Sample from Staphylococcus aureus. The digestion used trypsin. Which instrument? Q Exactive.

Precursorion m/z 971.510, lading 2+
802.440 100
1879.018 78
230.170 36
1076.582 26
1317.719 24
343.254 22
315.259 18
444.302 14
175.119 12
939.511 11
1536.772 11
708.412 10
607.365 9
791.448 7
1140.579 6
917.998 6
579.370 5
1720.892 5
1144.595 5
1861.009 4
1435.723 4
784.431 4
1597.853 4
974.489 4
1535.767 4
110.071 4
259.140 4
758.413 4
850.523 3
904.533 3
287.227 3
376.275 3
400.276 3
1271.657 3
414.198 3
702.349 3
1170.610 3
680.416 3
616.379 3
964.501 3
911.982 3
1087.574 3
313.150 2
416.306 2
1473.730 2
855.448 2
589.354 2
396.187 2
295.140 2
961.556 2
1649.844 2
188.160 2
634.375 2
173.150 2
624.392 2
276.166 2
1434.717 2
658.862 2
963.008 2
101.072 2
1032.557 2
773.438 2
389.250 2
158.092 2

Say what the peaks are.
y1+ +R = 175.119, y2+ +T = 276.166, y3+ +I = 389.250, y7+ = 802.440, y9+ +GD = 974.489, y10+ +I = 1087.574, b1+ +[TMT6plex]-I = 343.254, b2+ +T = 444.302, b3+ +Y = 607.365, b4+ +T = 708.412, b5+ +M[Oxidation] = 855.448, b8+ +IGD = 1140.579, y1-NH3+ = 158.092, y2-NH3+ = 259.140, y7-H2O+ = 784.431, y11-CH4SO+ = 1170.610, y12-CH4SO+ = 1271.657, b3-H2O+ = 589.354, b5-CH4SO+ = 791.448, b6-CH4SO+ = 904.533, b7-CH4SO+ = 961.556, b8-CH4SO+ = 1076.582, b11-H2O+ = 1434.717, b12-H2O+ = 1535.767, a1+ = 315.259, a2+ = 416.306, a3+ = 579.370, a4+ = 680.416, parent-CH4SO++ = 939.511, int. PSQ-H2O = 295.140, int. PSQ = 313.150, int. PSQT = 414.198, imm(Q) = 101.072, whole tag = 230.170

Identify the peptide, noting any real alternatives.
1. [TMT6plex]-ITYTM[Oxidation]IGDPSQTITR: firm, 99%

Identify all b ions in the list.
b1, b2, b3, b4, b5 and b8.

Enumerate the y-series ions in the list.
y1, y2, y3, y7, y9 and y10.